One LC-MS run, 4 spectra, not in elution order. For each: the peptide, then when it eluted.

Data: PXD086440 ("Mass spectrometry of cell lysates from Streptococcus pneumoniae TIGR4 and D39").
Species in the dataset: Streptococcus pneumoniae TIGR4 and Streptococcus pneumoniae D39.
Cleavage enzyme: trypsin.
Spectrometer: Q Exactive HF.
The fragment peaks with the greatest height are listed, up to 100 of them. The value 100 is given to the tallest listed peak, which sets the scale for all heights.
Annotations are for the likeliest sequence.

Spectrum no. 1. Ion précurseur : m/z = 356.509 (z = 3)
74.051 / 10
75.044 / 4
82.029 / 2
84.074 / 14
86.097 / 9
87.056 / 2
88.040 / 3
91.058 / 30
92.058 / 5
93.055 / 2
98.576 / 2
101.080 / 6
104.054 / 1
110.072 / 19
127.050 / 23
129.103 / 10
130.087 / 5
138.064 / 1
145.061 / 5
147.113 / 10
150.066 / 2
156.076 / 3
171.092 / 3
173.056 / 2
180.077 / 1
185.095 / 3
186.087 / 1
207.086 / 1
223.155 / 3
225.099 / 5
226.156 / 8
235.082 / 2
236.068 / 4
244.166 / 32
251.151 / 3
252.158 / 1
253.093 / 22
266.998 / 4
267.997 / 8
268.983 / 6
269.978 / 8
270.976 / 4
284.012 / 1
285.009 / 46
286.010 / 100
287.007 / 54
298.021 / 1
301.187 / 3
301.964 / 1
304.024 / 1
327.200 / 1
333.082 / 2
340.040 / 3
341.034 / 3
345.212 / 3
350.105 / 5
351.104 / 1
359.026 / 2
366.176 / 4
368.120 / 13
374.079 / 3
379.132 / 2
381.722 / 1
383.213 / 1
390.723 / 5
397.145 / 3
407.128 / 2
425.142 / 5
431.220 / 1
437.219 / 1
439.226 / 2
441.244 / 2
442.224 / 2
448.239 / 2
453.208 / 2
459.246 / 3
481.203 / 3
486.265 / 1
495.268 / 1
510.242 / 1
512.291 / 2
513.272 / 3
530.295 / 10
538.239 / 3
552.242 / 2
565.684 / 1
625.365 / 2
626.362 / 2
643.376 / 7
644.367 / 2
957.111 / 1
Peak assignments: y1 +K (147.11); y2 +P (244.17); y3 +T (345.21); y5 +AN (530.30); y6 +I (643.38); y7^2 +H (390.72); y8^2 +D (448.24); b2 +GD (173.06); b4 +DH (425.14); y1-H2O (129.10); y1-NH3 (130.09); y2-H2O (226.16); y3-H2O (327.20); y4-H2O (441.24); y4-NH3 (442.22); y5-NH3 (513.27); y6-H2O (625.37); y7-H2O^2 (381.72); y8-H2O^2 (439.23); b4-H2O (407.13); a2 (145.06); a4 (397.15); int(DHI) (366.18); int(DDH) (368.12); int(DDHI) (481.20); imm. L/I (86.10); imm. N (87.06); imm. D (88.04); imm. H (110.07)
Match: GDDHIANTPK
Posterior probability: 99%
Close rivals: -
Eluted at 34.4 min

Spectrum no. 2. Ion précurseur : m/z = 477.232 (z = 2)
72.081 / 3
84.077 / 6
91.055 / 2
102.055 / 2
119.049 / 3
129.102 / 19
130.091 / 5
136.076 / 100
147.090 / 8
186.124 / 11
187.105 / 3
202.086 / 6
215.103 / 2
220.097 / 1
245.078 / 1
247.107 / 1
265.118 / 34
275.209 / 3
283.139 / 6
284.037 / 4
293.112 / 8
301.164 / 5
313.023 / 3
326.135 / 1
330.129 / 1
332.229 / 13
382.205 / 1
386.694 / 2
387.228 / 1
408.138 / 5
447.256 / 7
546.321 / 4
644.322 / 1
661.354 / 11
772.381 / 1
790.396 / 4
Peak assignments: y2 +KK (275.21); y3 +G (332.23); y4 +D (447.26); y5 +V (546.32); y6 +D (661.35); y7 +E (790.40); b2 +YE (293.11); b3 +D (408.14); y1-H2O (129.10); y6-NH3 (644.32); y7-H2O (772.38); y7-H2O^2 (386.69); a2 (265.12); int(GK) (186.12); int(DV) (215.10); int(ED) (245.08); int(DVD) (330.13); imm. V (72.08); imm. E (102.06); imm. Y (136.08)
Match: YEDVDGKK
Posterior probability: 99%
Close rivals: -
Eluted at 29.0 min

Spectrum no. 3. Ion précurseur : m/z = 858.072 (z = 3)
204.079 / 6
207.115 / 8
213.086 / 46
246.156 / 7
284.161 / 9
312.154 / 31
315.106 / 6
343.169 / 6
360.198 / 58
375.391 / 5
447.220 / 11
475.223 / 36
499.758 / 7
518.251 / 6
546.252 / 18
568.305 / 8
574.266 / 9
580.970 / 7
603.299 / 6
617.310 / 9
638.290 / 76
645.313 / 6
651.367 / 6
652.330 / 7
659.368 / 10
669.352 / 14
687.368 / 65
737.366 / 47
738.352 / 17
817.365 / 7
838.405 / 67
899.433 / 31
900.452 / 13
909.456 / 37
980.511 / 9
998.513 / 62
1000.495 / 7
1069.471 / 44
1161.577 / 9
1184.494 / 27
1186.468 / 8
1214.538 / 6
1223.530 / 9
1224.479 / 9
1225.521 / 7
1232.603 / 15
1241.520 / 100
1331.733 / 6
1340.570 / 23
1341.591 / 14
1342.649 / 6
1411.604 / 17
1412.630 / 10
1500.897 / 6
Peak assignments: y2 +AR (246.16); y3 +N (360.20); y4 +D (475.22); y5 +Y (638.29); y6 +V (737.37); y7 +T (838.41); y8 +A (909.46); y9 +C[Carbamidomethyl] (1069.47); y10 +D (1184.49); y11 +G (1241.52); y12 +V (1340.57); y13 +A (1411.60); b6 (687.37); b8 +PD (899.43); b9 +V (998.51); b9^2 (499.76); b10 +Y (1161.58); b11 +A (1232.60); y3-NH3 (343.17); y11-H2O (1223.53); y11-NH3 (1224.48); b6-H2O (669.35); b9-H2O (980.51); a6 (659.37); int(PD) (213.09); int(PDV) (312.15); int(PDVYA) (546.25)
Match: KQETSIPDVYAVGDC[Carbamidomethyl]ATVYDNAR
Posterior probability: 99%
Close rivals: -
Eluted at 66.3 min

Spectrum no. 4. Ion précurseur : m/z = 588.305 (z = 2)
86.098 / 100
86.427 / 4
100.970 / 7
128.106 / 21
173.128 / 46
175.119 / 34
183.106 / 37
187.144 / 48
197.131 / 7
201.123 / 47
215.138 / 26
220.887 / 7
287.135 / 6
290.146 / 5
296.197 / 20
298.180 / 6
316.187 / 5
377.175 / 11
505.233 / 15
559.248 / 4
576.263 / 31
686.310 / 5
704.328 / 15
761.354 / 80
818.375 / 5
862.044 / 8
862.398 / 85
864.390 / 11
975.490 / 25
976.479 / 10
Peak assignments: y1 +R (175.12); y2 +D (290.15); y3 +S (377.18); y4 +Q (505.23); y5 +A (576.26); y6 +Q (704.33); y7 +G (761.35); y8 +T (862.40); y9 +I (975.49); b2 +VT (201.12); y5-NH3 (559.25); y6-H2O (686.31); b3-H2O (296.20); a2 (173.13); int(TI-CO) (187.14); int(TI) (215.14); int(TGQ) (287.14); int(TIT) (316.19); imm. L/I (86.10)
Match: VTITGQAQSDR
Posterior probability: 99%
Close rivals: -
Eluted at 29.1 min